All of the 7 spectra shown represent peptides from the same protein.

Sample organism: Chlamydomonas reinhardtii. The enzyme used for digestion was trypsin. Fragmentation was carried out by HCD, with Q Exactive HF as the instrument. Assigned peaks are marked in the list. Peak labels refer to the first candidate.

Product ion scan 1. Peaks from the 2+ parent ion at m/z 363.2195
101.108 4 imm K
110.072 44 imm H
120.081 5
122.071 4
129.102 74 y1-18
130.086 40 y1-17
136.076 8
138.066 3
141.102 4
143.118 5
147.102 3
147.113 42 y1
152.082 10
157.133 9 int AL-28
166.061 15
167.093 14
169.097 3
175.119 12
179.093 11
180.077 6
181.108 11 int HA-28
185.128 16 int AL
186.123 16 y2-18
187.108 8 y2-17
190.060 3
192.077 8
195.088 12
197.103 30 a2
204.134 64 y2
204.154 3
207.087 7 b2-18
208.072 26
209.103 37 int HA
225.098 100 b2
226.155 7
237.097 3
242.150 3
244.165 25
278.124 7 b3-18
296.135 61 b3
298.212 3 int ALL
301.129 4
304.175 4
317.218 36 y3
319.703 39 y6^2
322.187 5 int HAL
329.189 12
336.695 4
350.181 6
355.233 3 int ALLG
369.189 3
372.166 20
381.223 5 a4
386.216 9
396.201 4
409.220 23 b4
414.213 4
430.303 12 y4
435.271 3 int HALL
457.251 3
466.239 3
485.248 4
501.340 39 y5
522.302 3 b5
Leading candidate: SHALLGK
P(correct): 99%

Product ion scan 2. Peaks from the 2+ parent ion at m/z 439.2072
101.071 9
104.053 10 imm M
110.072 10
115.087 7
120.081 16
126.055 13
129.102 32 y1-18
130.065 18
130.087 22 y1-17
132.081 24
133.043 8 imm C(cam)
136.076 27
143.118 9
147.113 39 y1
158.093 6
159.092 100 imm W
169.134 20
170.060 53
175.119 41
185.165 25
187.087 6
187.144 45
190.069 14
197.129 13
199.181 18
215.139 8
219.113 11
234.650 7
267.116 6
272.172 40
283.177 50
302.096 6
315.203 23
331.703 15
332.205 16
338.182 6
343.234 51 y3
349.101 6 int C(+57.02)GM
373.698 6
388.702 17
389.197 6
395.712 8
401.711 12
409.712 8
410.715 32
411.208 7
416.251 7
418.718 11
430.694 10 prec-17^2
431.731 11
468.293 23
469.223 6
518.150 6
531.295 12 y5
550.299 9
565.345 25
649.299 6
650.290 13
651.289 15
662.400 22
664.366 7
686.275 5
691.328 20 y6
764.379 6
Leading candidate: WC(+57.02)GMPVK
P(correct): 99%

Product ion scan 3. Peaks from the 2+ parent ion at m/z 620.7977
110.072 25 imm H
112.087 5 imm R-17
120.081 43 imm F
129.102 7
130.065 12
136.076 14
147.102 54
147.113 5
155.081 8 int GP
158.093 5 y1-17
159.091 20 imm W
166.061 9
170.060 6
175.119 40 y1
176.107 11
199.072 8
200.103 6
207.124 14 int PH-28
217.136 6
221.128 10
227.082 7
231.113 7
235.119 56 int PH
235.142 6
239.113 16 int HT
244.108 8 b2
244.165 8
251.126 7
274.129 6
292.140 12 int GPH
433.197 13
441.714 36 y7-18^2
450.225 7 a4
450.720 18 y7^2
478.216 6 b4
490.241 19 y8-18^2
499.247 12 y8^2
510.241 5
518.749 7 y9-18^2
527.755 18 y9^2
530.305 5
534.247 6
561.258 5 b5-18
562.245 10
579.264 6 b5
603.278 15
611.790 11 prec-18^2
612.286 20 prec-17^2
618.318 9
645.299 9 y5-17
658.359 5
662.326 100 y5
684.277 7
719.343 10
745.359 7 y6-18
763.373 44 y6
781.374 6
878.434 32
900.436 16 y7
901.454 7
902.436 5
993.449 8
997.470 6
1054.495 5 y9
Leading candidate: WGPHTPFNER
P(correct): 99%

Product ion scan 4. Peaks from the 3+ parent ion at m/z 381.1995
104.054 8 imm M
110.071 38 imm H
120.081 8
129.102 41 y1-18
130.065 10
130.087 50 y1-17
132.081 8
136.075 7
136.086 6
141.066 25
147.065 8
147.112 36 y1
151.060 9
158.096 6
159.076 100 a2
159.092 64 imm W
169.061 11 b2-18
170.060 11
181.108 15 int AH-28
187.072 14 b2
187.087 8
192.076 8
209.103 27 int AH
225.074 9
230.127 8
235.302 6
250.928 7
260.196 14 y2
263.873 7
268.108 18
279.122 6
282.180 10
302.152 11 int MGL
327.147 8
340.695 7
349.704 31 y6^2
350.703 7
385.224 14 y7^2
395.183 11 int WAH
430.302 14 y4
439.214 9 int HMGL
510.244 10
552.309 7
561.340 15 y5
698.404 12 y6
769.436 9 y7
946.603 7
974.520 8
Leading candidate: DAWAHMGLLK
P(correct): 99%

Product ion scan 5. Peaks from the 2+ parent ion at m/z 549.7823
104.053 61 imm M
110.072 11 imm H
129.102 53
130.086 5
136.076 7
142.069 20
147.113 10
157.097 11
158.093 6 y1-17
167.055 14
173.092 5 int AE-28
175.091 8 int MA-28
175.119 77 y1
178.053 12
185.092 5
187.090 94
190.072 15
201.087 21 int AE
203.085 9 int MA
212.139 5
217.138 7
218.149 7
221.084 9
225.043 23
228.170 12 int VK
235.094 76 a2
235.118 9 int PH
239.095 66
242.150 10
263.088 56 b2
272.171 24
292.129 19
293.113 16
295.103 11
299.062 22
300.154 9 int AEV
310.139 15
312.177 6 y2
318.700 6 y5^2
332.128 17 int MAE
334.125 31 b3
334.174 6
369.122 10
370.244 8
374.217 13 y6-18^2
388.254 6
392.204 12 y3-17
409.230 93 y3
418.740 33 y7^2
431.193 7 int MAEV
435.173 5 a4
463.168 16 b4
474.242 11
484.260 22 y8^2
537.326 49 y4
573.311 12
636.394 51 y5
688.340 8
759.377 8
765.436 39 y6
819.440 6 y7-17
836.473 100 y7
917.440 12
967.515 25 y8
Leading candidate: MMAEVKPHR
P(correct): 99%

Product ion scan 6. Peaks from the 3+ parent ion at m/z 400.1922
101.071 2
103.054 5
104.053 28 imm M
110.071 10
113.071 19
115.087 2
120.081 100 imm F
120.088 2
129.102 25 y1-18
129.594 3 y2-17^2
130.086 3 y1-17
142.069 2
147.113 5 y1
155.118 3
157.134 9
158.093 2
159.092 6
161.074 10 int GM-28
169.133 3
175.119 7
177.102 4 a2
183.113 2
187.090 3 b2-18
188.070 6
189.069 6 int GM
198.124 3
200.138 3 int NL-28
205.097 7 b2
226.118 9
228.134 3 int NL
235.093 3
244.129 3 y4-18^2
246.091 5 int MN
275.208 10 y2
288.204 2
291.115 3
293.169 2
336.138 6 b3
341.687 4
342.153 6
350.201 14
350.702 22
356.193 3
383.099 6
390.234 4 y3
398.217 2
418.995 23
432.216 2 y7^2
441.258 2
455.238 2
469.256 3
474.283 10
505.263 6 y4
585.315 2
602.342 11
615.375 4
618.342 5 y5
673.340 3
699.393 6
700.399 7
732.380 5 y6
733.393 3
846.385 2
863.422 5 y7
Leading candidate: FGMMNLDDKK
P(correct): 99%

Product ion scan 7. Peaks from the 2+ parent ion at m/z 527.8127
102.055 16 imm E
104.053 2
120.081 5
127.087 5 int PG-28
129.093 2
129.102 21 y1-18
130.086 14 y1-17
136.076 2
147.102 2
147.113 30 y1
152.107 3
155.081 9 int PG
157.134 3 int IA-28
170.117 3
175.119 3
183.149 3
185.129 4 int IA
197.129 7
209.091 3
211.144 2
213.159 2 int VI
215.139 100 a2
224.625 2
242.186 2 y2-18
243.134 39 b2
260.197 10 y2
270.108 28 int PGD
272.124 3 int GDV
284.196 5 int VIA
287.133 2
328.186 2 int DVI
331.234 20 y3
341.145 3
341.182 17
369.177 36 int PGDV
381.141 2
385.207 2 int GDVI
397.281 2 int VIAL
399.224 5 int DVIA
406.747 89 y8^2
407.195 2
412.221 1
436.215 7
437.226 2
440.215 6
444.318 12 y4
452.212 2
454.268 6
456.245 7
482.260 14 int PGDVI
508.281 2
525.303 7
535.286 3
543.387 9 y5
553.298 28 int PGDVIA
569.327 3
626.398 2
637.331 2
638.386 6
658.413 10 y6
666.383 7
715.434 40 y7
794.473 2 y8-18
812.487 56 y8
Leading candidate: LEPGDVIALK
P(correct): 99%

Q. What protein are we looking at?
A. MIR domain-containing protein (CHLRE_16g665450v5, A0A2K3CTW4).